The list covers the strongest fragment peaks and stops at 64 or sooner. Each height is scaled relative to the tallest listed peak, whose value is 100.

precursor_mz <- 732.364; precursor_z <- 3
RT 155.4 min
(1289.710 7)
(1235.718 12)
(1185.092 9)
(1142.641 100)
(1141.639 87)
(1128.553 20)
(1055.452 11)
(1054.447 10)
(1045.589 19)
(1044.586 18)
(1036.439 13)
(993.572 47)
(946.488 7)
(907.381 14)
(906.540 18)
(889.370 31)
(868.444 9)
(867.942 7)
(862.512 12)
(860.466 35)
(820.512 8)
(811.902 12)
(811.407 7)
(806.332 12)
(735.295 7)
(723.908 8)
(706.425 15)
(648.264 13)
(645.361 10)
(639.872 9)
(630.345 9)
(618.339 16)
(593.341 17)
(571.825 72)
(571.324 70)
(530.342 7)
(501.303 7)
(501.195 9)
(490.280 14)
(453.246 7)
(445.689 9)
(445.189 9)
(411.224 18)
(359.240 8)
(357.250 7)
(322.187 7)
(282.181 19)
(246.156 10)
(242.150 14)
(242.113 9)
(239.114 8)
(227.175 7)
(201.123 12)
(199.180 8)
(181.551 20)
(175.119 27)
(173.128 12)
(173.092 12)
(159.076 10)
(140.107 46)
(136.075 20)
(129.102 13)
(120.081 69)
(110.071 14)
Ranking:
#1 HTMMFSATFPK(prop)EIQMLAR: fairly high
Modifications: propionylation on K11
Cleavages seen: 14 of 17
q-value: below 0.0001
Observed mass: 2194.070 Da
Order not fixed by the main ion series: H1-T2, E12-I13
Peak annotations:
(1289.710 7) unknown
(1235.718 12) unknown
(1185.092 9) unknown
(1142.641 100) y9 iso1
(1141.639 87) y9
(1128.553 20) unknown
(1055.452 11) b9 iso1
(1054.447 10) b9
(1045.589 19) y8 iso1
(1044.586 18) y8
(1036.439 13) b9-H2O
(993.572 47) unknown
(946.488 7) unknown
(907.381 14) b8
(906.540 18) unknown
(889.370 31) b8-H2O
(868.444 9) unknown
(867.942 7) unknown
(862.512 12) unknown
(860.466 35) y7
(820.512 8) unknown
(811.902 12) unknown
(811.407 7) unknown
(806.332 12) b7
(735.295 7) b6
(723.908 8) unknown
(706.425 15) unknown
(648.264 13) b5
(645.361 10) unknown
(639.872 9) unknown
(630.345 9) unknown
(618.339 16) y5
(593.341 17) unknown
(571.825 72) y9^2+ iso1
(571.324 70) y9^2+
(530.342 7) unknown
(501.303 7) unknown
(501.195 9) b4
(490.280 14) y4
(453.246 7) unknown
(445.689 9) b8-H2O^2+ iso1
(445.189 9) b8-H2O^2+
(411.224 18) internal PK(prop)E
(359.240 8) y3
(357.250 7) unknown
(322.187 7) unknown
(282.181 19) internal PK(prop)
(246.156 10) y2
(242.150 14) internal IQ
(242.113 9) unknown
(239.114 8) b2
(227.175 7) unknown
(201.123 12) unknown
(199.180 8) unknown
(181.551 20) unknown
(175.119 27) y1
(173.128 12) unknown
(173.092 12) internal AT
(159.076 10) internal SA
(140.107 46) unknown
(136.075 20) unknown
(129.102 13) unknown
(120.081 69) immonium F
(110.071 14) immonium H

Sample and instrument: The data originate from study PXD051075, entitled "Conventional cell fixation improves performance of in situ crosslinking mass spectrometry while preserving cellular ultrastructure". The study's record names Escherichia coli and Homo sapiens. Conditions of this sample: strain: A549; material: cells; treatment: 4% formaldehyde fixation; dose: 1 mM labeling reagent; time: 30 min labeling; medium: Ham's F-12K with 10% FBS. Digestion of the proteins employed trypsin. Fragmentation by HCD; spectra measured on Orbitrap Eclipse.